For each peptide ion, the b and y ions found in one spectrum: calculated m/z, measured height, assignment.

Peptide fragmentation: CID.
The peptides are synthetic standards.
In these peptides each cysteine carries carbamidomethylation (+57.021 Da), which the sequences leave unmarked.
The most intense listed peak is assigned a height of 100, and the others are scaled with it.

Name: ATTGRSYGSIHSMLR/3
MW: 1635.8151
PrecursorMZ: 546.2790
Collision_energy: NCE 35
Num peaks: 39
173.09 2 b2
175.12 4 y1
210.13 1 y3²⁺
244.13 1 b5²⁺
274.14 1 b3
287.65 1 b6²⁺
288.20 3 y2
331.16 1 b4
369.18 1 b7²⁺
378.71 6 y6²⁺
397.69 1 b8²⁺
419.24 15 y3
422.23 3 y7²⁺
450.74 6 y8²⁺
487.26 3 b5
497.75 3 b10²⁺
506.28 100 y4
532.27 3 y9²⁺
566.28 26 b11²⁺
574.29 2 b6
575.79 3 y10²⁺
609.80 10 b12²⁺
643.33 73 y5
653.84 2 y11²⁺
675.32 4 b13²⁺
682.35 10 y12²⁺
731.86 5 b14²⁺
732.87 62 y13²⁺
737.36 4 b7
756.42 5 y6
783.40 12 y14²⁺
794.38 6 b8
843.45 2 y7
881.41 24 b9
900.47 3 y8
994.50 49 b10
1063.54 1 y9
1131.55 1 b11
1150.57 1 y10

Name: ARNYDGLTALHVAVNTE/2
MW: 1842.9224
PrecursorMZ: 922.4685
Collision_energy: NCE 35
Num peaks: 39
342.19 1 b3
363.15 3 y3
441.74 1 y8²⁺
446.22 1 b8²⁺
462.22 2 y4
477.26 2 y9²⁺
481.74 1 b9²⁺
505.25 2 b4
533.26 5 y5
538.28 4 b10²⁺
584.32 2 y11²⁺
606.81 29 b11²⁺
620.28 71 b5
632.33 6 y6
656.34 64 b12²⁺
670.35 1 y13²⁺
677.30 5 b6
691.86 100 b13²⁺
741.40 45 b14²⁺
769.38 33 y7
790.38 15 b7
798.42 60 b15²⁺
848.94 38 b16²⁺
882.47 24 y8
891.43 33 b8
953.51 6 y9
962.47 21 b9
1054.55 7 y10
1075.55 68 b10
1167.64 2 y11
1212.61 29 b11
1224.66 44 y12
1311.68 47 b12
1339.69 1 y13
1382.72 11 b13
1481.79 7 b14
1502.75 1 y14
1595.83 1 b15
1616.79 2 y15

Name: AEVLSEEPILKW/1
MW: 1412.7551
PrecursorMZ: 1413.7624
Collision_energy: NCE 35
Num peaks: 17
413.24 1 b4
446.28 5 y3
500.27 3 b5
559.36 1 y4
629.31 5 b6
656.41 100 y5
758.36 29 b7
785.46 16 y6
855.41 15 b8
914.50 8 y7
968.49 53 b9
1001.53 20 y8
1081.58 61 b10
1114.61 12 y9
1209.67 16 b11
1213.68 39 y10
1342.73 1 y11

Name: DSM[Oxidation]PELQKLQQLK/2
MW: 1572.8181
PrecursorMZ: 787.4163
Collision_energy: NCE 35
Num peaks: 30
260.20 4 y2
350.10 5 b3
379.25 1 y6²⁺
388.26 5 y3
443.28 1 y7²⁺
447.15 1 b4
473.22 1 b8²⁺
499.82 9 y8²⁺
516.31 10 y4
564.34 1 y9²⁺
576.20 4 b5
593.79 1 b10²⁺
612.87 88 y10²⁺
629.40 19 y5
657.82 5 b11²⁺
686.39 20 y11²⁺
689.28 7 b6
714.36 8 b12²⁺
729.90 100 y12²⁺
757.49 26 y6
817.34 5 b7
885.55 18 y7
945.43 1 b8
998.64 20 y8
1058.52 9 b9
1127.68 4 y9
1186.58 8 b10
1224.73 54 y10
1314.64 5 b11
1427.72 5 b12

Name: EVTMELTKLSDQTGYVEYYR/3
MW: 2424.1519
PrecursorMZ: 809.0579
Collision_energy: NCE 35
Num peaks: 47
229.12 1 b2
251.13 1 y3²⁺
330.17 2 b3
338.18 11 y2
365.18 1 y5²⁺
446.71 3 y6²⁺
461.21 1 b4
466.74 2 b8²⁺
475.22 3 y7²⁺
501.25 29 y3
523.28 1 b9²⁺
525.75 6 y8²⁺
566.80 7 b10²⁺
589.78 13 y9²⁺
590.25 13 b5
624.31 5 b11²⁺
630.29 73 y4
647.29 9 y10²⁺
688.34 14 b12²⁺
690.81 7 y11²⁺
703.33 11 b6
729.36 100 y5
738.87 26 b13²⁺
747.35 20 y12²⁺
767.38 16 b14²⁺
848.91 39 b15²⁺
861.92 28 y14²⁺
892.42 36 y6
898.44 41 b16²⁺
918.46 28 y15²⁺
932.48 14 b8
949.44 73 y7
962.96 8 b17²⁺
1045.56 19 b9
1048.50 18 y17²⁺
1050.49 27 y8
1132.59 14 b10
1148.56 2 y19²⁺
1178.55 6 y9
1247.62 7 b11
1293.57 5 y10
1375.68 3 b12
1380.61 3 y11
1476.73 2 b13
1493.69 1 y12
1533.75 1 b14
1696.81 1 b15

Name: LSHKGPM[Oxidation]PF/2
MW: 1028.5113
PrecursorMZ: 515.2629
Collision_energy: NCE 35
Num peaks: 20
166.09 1 y1
201.12 1 b2
233.64 1 b4²⁺
262.15 1 b5²⁺
263.14 30 y2
310.68 1 b6²⁺
338.18 5 b3
384.20 2 b7²⁺
410.17 1 y3
415.20 100 y7²⁺
432.72 7 b8²⁺
458.72 29 y8²⁺
466.28 11 b4
523.30 1 b5
564.25 9 y5
620.35 1 b6
692.34 14 y6
767.39 35 b7
829.40 6 y7
916.43 1 y8

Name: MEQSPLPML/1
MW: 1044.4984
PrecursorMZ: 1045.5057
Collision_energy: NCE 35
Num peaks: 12
360.20 34 y3
389.15 4 b3
473.28 3 y4
476.18 8 b4
570.33 63 y5
573.23 6 b5
657.36 26 y6
686.32 100 b6
783.37 5 b7
785.42 17 y7
914.41 77 b8
914.47 77 y8

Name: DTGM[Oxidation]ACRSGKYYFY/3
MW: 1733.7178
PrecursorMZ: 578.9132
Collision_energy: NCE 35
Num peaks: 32
182.08 7 y1
217.08 3 b2
274.10 1 b3
329.15 3 y2
392.19 1 y5²⁺
404.66 1 b7²⁺
421.14 2 b4
448.17 1 b8²⁺
464.22 1 y7²⁺
476.68 1 b9²⁺
492.18 2 b5
492.21 2 y3
540.73 5 b10²⁺
542.27 4 y8²⁺
622.26 3 b11²⁺
622.28 3 y9²⁺
652.21 2 b6
655.28 1 y4
657.80 8 y10²⁺
703.79 13 b12²⁺
731.32 4 y11²⁺
759.83 51 y12²⁺
777.33 100 b13²⁺
783.37 1 y5
808.31 1 b7
810.35 1 y13²⁺
840.39 3 y6
895.34 1 b8
927.42 1 y7
952.36 1 b9
1080.46 1 b10
1083.53 1 y8